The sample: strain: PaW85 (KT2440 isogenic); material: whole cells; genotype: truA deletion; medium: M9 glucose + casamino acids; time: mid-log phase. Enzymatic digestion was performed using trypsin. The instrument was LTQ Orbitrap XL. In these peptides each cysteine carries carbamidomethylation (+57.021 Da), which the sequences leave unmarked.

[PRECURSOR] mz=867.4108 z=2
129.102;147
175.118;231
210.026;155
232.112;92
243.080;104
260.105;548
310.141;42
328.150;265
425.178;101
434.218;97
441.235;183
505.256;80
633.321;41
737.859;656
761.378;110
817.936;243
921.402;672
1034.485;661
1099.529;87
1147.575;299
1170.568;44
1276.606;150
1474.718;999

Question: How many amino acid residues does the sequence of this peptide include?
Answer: The peptide has 14 residues.

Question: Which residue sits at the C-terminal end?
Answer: The residue is arginine (R).

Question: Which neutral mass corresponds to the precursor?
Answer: 1732.807 Da; that is (m/z − 1.00728) times 2.

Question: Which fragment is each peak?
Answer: 1474.718 [y12] | 921.402 [y7] | 1034.485 [y8] | 737.859 [y12(2+)] | 260.105 [b2] | 1147.575 [y9] | 328.150 [internal PTE] | 175.118 [y1] | 441.235 [internal PTEI] | 1276.606 [y10] | 761.378 [y6] | 434.218 [y3] | 232.112 [a2] | 505.256 [y4] | 310.141 [internal PTE-H2O] | 633.321 [y5]

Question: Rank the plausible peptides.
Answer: VCPTEILCQQACVR, probability 99%

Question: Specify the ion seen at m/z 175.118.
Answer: m/z 175.118 = y1; the last residue (R), charge 1+.

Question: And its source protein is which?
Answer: dihydrouracil dehydrogenase (NAD(+)) (pydX, Q88FQ1), residues 91 to 104.

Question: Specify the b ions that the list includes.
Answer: b2.

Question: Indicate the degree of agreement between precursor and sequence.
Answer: Referenced to the computed m/z of 867.4102, the error is +0.7 ppm.